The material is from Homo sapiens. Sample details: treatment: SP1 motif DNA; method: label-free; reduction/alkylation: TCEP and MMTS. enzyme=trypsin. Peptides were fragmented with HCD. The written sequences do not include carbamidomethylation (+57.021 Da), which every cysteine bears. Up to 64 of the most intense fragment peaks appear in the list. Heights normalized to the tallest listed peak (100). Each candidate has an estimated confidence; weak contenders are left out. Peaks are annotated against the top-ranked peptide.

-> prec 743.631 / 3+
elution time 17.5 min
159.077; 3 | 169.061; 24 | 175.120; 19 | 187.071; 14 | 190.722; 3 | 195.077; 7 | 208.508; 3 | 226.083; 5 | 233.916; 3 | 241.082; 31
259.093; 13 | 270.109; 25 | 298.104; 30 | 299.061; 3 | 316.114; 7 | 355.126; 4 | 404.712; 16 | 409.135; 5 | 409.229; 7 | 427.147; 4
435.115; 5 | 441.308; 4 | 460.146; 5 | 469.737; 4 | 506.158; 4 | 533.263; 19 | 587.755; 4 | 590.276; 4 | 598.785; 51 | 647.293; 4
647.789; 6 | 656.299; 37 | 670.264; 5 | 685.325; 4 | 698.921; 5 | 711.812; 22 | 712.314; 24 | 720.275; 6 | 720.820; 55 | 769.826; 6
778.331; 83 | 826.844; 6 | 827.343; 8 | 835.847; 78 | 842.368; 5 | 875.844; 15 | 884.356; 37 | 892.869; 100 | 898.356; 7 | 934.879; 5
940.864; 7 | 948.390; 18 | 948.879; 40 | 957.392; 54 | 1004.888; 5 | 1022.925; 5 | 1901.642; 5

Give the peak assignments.
y1	175.120
y3	409.229
y6++	404.712
y8++	533.263
y9++	598.785
y10++	656.299
y11++	720.820
y12++	778.331
y13++	835.847
y14++	892.869
y15++	957.392
b2	187.071
b3	316.114
y9-NH3++	590.276
y10-H2O++	647.293
y10-NH3++	647.789
y11-H2O++	711.812
y12-NH3++	769.826
y13-H2O++	826.844
y14-NH3++	884.356
y15-H2O++	948.390
y15-NH3++	948.879
b2-H2O	169.061
b3-H2O	298.104
b4-H2O	427.147
a2	159.077
internal EE-H2O	241.082
internal EE	259.093
y11-H2O++ isotope	712.314
y13-H2O++ isotope	827.343

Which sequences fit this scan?
#1 EGEENDDEDMQEERNPHR (99%)

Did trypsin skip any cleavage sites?
Missed cleavage count: 1; located after R14.